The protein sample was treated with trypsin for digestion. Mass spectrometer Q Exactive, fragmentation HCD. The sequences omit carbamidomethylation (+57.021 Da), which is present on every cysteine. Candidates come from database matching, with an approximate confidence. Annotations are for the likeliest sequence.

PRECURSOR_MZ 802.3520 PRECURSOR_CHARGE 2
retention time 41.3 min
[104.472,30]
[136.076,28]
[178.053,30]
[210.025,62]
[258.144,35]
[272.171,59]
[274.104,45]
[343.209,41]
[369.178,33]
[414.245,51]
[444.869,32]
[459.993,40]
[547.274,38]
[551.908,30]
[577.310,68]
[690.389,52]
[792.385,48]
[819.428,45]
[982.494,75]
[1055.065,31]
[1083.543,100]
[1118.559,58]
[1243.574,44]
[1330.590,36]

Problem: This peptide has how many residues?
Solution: The peptide is 14 residues long.

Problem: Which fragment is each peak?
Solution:
m/z 272.17: y2
m/z 343.21: y3
m/z 414.25: y4
m/z 577.31: y5
m/z 690.39: y6
m/z 819.43: y7
m/z 982.49: y8
m/z 1083.54: y9
m/z 1243.57: y10
m/z 1330.59: y11
m/z 274.10: b3
m/z 136.08: Imm-Y

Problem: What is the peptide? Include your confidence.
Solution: SGESCTYELYAAPR, probability 0.90

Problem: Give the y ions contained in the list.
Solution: y2, y3, y4, y5, y6, y7, y8, y9, y10 and y11.

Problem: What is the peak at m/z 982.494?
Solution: m/z 982.494: y8, the last 8 residues (YELYAAPR), charge 1+.

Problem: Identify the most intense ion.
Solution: m/z 1083.543: y9, the last 9 residues (TYELYAAPR), charge 1+.

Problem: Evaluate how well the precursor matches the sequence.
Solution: Theory gives m/z 802.3565; the error is then -5.6 ppm.